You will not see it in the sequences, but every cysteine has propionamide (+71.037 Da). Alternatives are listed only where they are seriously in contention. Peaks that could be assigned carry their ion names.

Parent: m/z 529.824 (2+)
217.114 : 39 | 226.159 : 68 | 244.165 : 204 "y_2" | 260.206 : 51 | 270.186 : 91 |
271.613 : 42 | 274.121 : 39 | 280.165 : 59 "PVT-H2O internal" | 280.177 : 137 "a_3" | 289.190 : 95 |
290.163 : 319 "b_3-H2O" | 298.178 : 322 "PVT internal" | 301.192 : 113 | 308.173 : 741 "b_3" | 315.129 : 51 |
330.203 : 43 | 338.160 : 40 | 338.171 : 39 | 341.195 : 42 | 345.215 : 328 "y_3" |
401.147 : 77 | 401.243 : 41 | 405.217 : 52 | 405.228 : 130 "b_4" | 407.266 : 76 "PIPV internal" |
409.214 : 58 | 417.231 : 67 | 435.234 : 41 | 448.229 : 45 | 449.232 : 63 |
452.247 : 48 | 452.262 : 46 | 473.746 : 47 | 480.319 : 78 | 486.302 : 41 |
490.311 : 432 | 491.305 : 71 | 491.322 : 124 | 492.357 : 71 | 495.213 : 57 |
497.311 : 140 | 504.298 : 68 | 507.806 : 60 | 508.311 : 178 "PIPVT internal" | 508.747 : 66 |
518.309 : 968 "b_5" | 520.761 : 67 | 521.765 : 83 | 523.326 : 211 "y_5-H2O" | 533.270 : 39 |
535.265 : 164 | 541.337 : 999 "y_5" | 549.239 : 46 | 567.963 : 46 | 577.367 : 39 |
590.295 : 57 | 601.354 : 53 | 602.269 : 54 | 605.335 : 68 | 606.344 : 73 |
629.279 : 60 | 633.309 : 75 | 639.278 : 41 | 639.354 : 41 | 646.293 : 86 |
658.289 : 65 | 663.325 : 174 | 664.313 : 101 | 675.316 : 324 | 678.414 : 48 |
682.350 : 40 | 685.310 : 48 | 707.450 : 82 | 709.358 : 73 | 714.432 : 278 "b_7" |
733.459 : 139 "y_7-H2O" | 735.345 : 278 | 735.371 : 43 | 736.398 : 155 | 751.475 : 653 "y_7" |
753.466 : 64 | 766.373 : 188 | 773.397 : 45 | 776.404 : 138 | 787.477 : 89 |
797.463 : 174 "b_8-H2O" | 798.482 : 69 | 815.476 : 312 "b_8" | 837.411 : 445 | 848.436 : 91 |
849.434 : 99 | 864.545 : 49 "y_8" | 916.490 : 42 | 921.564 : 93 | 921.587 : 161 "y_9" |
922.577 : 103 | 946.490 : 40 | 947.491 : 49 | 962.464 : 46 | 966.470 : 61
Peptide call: HGIPIPVTPK
Probability: 0.99
Molecular formula: C50H83N13O12
Bond coverage: 7 of 9
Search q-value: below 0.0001
Neutral mass: 1057.633 Da
Specificity: one end was not made by the enzyme
Residues the ladder does not order: P6-V7, P9-K10

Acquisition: Organism: Homo sapiens. Conditions of this sample: material: cerebral cortex; clinical group: Alzheimer disease; extract: sarkosyl-insoluble fraction. The peptides come from proteins digested with trypsin. Note that the instrument was timsTOF Pro.